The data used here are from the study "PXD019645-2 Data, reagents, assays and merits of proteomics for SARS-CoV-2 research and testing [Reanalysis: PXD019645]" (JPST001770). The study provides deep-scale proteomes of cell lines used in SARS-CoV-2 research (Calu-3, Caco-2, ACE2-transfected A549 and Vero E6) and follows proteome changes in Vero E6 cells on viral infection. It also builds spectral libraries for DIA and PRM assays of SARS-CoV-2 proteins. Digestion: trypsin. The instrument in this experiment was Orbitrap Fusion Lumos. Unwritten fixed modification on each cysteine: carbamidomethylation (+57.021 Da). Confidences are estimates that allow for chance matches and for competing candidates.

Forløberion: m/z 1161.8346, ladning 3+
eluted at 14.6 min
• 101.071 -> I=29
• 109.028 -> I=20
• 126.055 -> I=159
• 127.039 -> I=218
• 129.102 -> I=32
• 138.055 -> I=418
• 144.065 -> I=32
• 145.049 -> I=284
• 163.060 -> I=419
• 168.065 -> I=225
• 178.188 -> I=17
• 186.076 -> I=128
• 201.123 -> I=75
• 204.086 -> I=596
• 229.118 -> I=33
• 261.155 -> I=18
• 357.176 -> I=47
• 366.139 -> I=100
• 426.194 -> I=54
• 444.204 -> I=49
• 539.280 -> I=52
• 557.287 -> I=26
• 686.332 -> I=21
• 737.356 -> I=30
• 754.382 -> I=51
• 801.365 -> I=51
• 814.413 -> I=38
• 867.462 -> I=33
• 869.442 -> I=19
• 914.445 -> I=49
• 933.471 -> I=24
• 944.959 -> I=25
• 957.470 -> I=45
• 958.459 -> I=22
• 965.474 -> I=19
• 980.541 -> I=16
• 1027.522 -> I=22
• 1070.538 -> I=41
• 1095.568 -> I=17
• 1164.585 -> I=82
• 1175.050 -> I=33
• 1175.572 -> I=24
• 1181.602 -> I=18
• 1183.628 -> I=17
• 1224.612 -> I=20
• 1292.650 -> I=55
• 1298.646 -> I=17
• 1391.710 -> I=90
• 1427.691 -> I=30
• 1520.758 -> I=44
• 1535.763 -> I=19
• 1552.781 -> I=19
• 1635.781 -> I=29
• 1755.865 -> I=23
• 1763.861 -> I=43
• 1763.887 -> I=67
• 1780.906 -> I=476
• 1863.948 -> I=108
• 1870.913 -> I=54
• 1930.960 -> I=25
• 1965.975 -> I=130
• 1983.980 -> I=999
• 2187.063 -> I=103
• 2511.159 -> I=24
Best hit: DLQSLEDILHQVEN[+1702.5813]K
Est. probability: 90%
Elemental formula: C140H231N23O78
Theoretical neutral mass: 3482.4816 Da
Precursor mass error: +0.1 ppm
Share of listed intensity explained: 68%
Backbone bonds with an ion: 12 of 14
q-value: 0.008
Neutral mass: 3482.482 Da
Order not shown by the fragments: D1-L2, N14-K15
Identified fragments:
mz,ion
261.155,y2
754.382,y6
867.462,y7
980.541,y8
1095.568,y9
1224.612,y10
1552.781,y13
229.118,b2
357.176,b3
444.204,b4
557.287,b5
686.332,b6
801.365,b7
914.445,b8
1027.522,b9
1164.585,b10
1292.650,b11
1391.710,b12
1520.758,b13
129.102,y1-18
737.356,y6-17
1535.763,y13-17
426.194,b4-18
539.280,b5-18
201.123,a2
138.055,oxonium HexNAc fragment
144.065,oxonium HexNAc fragment
168.065,oxonium HexNAc-2H2O
186.076,oxonium HexNAc-H2O
204.086,oxonium HexNAc
366.139,oxonium HexHexNAc
1175.050,Y3^2+
1780.906,Y0
1983.980,Y1
2187.063,Y2
2511.159,Y4
101.071,Imm-Q